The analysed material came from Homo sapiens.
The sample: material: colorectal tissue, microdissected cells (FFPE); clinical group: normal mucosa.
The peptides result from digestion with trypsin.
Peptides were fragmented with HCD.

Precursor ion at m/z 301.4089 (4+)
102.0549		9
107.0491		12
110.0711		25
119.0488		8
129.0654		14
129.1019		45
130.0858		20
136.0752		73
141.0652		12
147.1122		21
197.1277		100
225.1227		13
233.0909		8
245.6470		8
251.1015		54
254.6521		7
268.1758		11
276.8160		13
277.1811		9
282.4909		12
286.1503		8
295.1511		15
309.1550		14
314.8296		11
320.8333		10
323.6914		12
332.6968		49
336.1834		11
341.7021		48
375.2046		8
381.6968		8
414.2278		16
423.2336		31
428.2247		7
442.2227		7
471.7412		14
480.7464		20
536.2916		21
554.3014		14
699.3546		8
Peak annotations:
102.05	a(1)
110.07	Imm-H
129.10	y(1)-H2O
130.09	y(1)-NH3
136.08	Imm-Y
147.11	y(1)
225.12	b(2)-H2O
277.18	y(4)++
282.49	y(6)+++
286.15	internal ER
320.83	y(7)+++
332.70	y(5)-H2O++
341.70	y(5)++
414.23	y(6)-H2O++
423.23	y(6)++
471.74	y(7)-H2O++
480.75	y(7)++
536.29	internal ERIH
Candidate: ELDYERIHK, 0.99
Modifications: none
Bond coverage: 5 of 8
From protein: UDP-glucose 6-dehydrogenase (UGDH, O60701)
Location: 422-430
Precursor neutral mass: 1201.606 Da
Order not fixed by the main ion series: E1-L2, R6-H8